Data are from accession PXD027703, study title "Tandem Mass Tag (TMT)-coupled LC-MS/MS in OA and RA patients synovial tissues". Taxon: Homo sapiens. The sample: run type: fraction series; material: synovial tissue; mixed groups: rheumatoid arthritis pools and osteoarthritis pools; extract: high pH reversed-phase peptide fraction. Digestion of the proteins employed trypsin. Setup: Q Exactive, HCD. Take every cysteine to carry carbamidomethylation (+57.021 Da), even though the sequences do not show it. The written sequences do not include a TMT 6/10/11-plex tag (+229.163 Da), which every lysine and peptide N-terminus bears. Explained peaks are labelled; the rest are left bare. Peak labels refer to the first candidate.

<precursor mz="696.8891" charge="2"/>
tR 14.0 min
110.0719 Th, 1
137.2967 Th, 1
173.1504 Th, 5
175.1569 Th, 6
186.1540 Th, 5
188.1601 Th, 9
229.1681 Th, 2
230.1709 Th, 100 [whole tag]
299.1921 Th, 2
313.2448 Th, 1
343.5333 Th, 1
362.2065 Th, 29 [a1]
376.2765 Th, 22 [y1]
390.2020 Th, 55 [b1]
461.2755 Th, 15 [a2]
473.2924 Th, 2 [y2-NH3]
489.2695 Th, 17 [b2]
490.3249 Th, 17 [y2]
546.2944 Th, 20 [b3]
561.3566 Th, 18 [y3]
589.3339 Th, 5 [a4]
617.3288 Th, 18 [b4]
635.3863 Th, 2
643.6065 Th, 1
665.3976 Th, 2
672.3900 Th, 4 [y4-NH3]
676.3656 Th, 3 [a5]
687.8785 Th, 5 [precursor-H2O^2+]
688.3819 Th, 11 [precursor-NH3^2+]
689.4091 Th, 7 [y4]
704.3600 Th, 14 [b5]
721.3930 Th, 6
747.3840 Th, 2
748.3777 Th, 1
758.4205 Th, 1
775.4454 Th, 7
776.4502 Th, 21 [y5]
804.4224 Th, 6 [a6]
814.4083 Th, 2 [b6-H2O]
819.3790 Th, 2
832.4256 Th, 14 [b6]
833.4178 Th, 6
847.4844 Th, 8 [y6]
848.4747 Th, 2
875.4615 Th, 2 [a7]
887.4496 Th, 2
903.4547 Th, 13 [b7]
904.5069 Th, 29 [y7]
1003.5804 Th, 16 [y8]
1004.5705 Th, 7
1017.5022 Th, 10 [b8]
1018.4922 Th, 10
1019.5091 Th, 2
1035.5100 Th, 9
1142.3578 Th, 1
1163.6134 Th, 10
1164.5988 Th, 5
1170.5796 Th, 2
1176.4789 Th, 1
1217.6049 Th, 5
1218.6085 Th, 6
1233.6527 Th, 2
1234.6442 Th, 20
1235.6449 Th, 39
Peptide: CVGASQANK, 0.99
PTMs: only the fixed ones
Measured neutral mass: 1391.764 Da
Peptide ends: one end was not made by the enzyme